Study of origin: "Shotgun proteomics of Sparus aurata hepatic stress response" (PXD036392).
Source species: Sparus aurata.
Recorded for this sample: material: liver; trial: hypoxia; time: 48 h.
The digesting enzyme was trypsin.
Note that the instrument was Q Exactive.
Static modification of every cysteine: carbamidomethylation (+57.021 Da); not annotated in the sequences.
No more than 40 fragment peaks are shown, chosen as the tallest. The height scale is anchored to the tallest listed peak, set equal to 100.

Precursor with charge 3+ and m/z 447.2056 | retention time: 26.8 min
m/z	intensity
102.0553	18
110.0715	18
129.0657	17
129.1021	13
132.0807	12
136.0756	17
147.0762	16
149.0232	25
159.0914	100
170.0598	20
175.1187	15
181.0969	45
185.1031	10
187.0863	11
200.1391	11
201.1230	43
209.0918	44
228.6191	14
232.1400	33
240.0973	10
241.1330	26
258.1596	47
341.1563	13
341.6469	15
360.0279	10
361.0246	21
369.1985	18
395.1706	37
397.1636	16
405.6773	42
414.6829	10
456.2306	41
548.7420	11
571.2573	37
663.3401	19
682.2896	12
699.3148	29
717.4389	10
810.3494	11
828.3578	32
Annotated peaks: a1 102.0553, Imm-H 110.0715, Imm-W 159.0914, y1 175.1187, y3++ 185.1031, b2-H2O 209.0918, y4++ 228.6191, y2 232.1400, y6-H2O++ 341.1563, y6-NH3++ 341.6469, y3 369.1985, b3-H2O 395.1706, y7-H2O++ 405.6773, y7++ 414.6829, y4 456.2306, y9-NH3++ 548.7420, y5 571.2573, y6-NH3 682.2896, y6 699.3148, y7-H2O 810.3494, y7 828.3578
Assignment: EPWVEQDSHGR (confidence 99%)
Chemical formula: C57H82N18O20 | Monoisotopic mass: 1338.5953 Da | Mass error: -0.2 ppm | Cleavages seen: 7 of 10 | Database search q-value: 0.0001 | From protein: 4-hydroxyphenylpyruvate dioxygenase (hpda, A0A671TRB6) | Neutral mass: 1338.595 Da | Stretches of unproven order: E1-V4